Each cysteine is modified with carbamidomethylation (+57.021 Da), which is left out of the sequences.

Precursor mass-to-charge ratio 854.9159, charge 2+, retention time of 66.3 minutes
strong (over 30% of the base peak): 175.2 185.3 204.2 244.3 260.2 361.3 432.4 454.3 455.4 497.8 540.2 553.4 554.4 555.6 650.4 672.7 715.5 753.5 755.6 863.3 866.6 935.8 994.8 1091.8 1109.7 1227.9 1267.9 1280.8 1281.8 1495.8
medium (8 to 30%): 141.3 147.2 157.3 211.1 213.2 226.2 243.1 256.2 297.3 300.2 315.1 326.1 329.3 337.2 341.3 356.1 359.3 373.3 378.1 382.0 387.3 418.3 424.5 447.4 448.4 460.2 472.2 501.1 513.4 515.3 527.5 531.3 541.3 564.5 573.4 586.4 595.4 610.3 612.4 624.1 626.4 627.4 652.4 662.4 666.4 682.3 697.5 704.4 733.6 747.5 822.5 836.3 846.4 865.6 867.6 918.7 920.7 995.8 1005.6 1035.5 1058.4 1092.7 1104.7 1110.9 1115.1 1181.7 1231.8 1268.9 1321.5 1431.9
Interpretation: VCGTAEGVTALQM(ox)DIK
Estimated confidence: good, 90%
Modifications: oxidation on M13; Molecular formula: C70H121N19O26S2; Theoretical neutral mass: 1707.8172 Da; Explained intensity: 8%; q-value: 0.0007; From protein: Polyribonucleotide nucleotidyltransferase (pnp, Q9RSR1); Measured neutral mass: 1707.817 Da
Fragment annotation: 147.2 (y1), 650.4 (y5), 935.8 (y8), 1091.8 (y10), 418.3 (b4), 260.2 (y2 or b2), 1431.9 (y14-18 or b14-18), 1092.7 (y10 M+1)

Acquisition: The digest was prepared with trypsin. Note that fragmentation was by HCD. The fragment scans are low resolution (about ±0.5 m/z).